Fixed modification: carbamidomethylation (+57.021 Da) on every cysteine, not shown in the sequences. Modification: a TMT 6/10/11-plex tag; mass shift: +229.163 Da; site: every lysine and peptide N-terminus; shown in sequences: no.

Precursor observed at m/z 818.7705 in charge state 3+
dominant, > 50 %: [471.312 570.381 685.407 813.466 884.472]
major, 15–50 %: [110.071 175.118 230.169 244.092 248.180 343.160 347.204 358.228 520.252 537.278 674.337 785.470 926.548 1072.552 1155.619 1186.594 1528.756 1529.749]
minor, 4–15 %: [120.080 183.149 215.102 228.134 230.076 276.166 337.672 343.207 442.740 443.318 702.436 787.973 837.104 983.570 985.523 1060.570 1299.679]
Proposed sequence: GAIVDQLGGDLNSTPLHW[Trp->Kynurenin]ATR, 0.90
PTMs: oxidation to kynurenine on W18
Precursor error: +1.3 ppm
Bonds covered: 17 of 20
Observed mass: 2453.290 Da
Stretches of unproven order: G1-A2, G9-D10, P15-L16
Interpreted peaks:
mz,ion
175.118,y1
276.166,y2
347.204,y3
537.278,y4
674.337,y5
337.672,y5++
884.472,y7
442.740,y7++
985.523,y8
1072.552,y9
1186.594,y10
1299.679,y11
1528.756,y14
358.228,b2
471.312,b3
570.381,b4
685.407,b5
813.466,b6
926.548,b7
983.570,b8
1155.619,b10
520.252,y4-NH3
443.318,a3
785.470,a6
215.102,int. VD
228.134,int. LN
230.076,int. GGD
244.092,int. DQ
343.160,int. VDQ
110.071,immonium H
230.169,whole tag
1529.749,y14 M+1

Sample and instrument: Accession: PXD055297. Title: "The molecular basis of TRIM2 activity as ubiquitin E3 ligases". Organisms in this study: Homo sapiens and Mus musculus. Sample details: method: TMT isobaric labelling, high pH reversed-phase fractionation, nanoLC-MS/MS DDA; fraction: fraction 3. Enzymatic digestion was performed using trypsin. Acquired with HCD fragmentation.